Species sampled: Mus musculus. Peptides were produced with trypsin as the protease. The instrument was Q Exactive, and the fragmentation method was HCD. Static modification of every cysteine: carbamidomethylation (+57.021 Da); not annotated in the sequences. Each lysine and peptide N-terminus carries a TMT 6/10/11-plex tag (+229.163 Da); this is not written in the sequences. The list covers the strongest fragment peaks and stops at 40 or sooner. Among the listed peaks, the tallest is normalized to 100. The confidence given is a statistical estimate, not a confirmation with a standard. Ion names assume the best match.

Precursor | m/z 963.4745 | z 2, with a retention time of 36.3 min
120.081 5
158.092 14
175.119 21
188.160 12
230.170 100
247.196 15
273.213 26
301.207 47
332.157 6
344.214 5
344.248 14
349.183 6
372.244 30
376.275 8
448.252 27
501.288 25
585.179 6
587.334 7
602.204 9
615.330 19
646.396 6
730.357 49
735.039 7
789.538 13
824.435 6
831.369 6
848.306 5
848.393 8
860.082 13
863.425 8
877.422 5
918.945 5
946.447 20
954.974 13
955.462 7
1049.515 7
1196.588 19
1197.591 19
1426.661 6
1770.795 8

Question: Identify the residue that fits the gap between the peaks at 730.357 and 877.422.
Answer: The distance between the peaks is 147.065, which fits the residue mass of phenylalanine (F), 147.068.

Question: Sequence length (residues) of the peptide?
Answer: The peptide has 16 residues.

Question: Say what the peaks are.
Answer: y1 175.119; y3 349.183; y4 448.252; y8 863.425; y10 1049.515; y11 1196.588; b1 301.207; b2 372.244; b3 501.288; b4 615.330; b5 730.357; b6 877.422; y1-NH3 158.092; y3-NH3 332.157; b7-H2O 946.447; a1 273.213; a2 344.248; a4 587.334; imm F 120.081; intact tag 230.170; y11 iso1 1197.591

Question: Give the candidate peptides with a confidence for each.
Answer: {"AAENDFSVSQAEVSSR": "99%"}

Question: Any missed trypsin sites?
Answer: Missed cleavages: none.